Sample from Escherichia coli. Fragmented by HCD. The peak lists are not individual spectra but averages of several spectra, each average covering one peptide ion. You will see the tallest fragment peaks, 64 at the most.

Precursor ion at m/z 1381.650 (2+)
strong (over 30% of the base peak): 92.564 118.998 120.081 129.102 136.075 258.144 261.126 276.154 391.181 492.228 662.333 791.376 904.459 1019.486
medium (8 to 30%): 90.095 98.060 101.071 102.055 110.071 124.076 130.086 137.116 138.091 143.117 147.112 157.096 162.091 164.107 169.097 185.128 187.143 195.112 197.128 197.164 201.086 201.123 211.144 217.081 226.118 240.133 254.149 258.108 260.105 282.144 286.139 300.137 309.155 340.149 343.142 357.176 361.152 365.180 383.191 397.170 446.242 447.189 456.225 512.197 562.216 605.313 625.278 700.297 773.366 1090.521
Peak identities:
y1 147.112
y2 276.154
y3 391.181
y4 492.228
y5 605.313
y6 662.333
y7 791.376
y8 904.459
y9 1019.486
y10 1090.521
b2 157.096
b3 260.105
b4 361.152
y1-NH3 130.086
y2-H2O 258.144
y7-H2O 773.366
b4-H2O 343.142
b5-H2O 456.225
b7-H2O 700.297
a2 129.102
internal-LA 185.128
internal-AE 201.086
internal-TD 217.081
internal-EQ 258.108
internal-GID 286.139
internal-CTLE 447.189
imm. Q 101.071
imm. E 102.055
First choice: GVCTLEDLAEQGIDDLADIEGLTDEK
ID confidence: 99%
Next best: none found
Modifications: none
Molecular formula: C115H188N28O48S
Monoisotopic mass: 2761.2852 Da
Explained intensity: 53%
Source protein: Transcription termination/antitermination protein NusA (nusA, P0AFF6)
Location: 452-477
Species: Escherichia coli
Order taken from the database: G1-V2, L5-L16